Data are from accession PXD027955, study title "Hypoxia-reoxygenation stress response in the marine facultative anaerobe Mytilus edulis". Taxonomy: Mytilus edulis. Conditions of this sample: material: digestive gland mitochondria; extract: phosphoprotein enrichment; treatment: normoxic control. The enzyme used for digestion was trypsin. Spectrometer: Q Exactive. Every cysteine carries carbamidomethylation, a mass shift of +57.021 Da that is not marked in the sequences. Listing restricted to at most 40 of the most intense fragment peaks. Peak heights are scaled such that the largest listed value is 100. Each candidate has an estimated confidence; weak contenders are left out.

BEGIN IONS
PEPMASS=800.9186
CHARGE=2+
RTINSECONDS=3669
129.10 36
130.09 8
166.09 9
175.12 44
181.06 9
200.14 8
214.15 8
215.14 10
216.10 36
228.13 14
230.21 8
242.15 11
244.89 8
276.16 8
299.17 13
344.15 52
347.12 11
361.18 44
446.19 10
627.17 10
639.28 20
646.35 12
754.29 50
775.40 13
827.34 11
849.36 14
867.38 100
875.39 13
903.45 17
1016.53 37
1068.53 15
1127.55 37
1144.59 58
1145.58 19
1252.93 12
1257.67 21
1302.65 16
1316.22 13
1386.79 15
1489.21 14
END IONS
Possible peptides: {"SQQIQLQEQEITR": "99%"}
Calculated mass: 1599.8216 Da
Mass error: +0.6 ppm
Explained intensity: 34%
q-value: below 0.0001
From protein: FLOT (MEDL_56872, A0A8S3UFP1)
Position in protein: 289-301
Annotation: 175.12: y_1, 216.10: b_2, 276.16: y_2, 344.15: b_3, 646.35: y_5, 775.40: y_6, 903.45: y_7, 1016.53: y_8, 1144.59: y_9, 1257.67: y_10